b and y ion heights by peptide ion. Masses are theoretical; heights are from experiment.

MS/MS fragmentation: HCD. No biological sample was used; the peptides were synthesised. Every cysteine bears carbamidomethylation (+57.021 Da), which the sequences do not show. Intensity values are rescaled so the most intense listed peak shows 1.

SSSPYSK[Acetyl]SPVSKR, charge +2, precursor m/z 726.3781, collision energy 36
175.071 ... 0.02 b2
175.119 ... 0.20 y1
303.214 ... 0.03 y2
390.246 ... 0.14 y3
465.772 ... 0.10 y8(2+)
547.304 ... 0.11 y9(2+)
586.367 ... 0.43 y5
595.830 ... 0.70 y10(2+)
639.346 ... 0.18 y11(2+)
673.399 ... 0.60 y6
843.505 ... 0.31 y7
930.537 ... 1.00 y8
1093.600 ... 0.42 y9
1190.653 ... 0.42 y10
1277.685 ... 0.03 y11

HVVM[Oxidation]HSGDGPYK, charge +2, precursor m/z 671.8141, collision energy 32
147.113 ... 0.09 y1
237.135 ... 1.00 b2
310.176 ... 0.06 y2
336.203 ... 0.12 b3
407.229 ... 0.07 y3
464.250 ... 0.46 y4
468.703 ... 0.16 b9(2+)
483.238 ... 0.06 b4
504.216 ... 0.03 y9(2+)
517.230 ... 0.08 b10(2+)
553.750 ... 0.04 y10(2+)
598.761 ... 0.05 b11(2+)
603.285 ... 0.11 y11(2+)
636.299 ... 0.14 y6
723.331 ... 0.24 y7
860.390 ... 0.25 y8
879.378 ... 0.17 b8
936.399 ... 0.09 b9
1007.425 ... 0.17 y9
1106.494 ... 0.47 y10
1205.562 ... 0.11 y11

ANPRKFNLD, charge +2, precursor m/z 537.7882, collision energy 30
134.045 ... 0.06 y1
186.087 ... 0.80 b2
247.129 ... 0.25 y2
357.706 ... 0.03 b6(2+)
361.172 ... 0.03 y3
414.727 ... 0.14 b7(2+)
439.241 ... 0.07 b4
445.248 ... 1.00 y7(2+)
471.269 ... 0.37 b8(2+)
502.270 ... 0.33 y8(2+)
567.336 ... 0.17 b5
636.335 ... 0.04 y5
714.405 ... 0.25 b6
792.436 ... 0.04 y6
828.448 ... 0.23 b7
889.489 ... 0.74 y7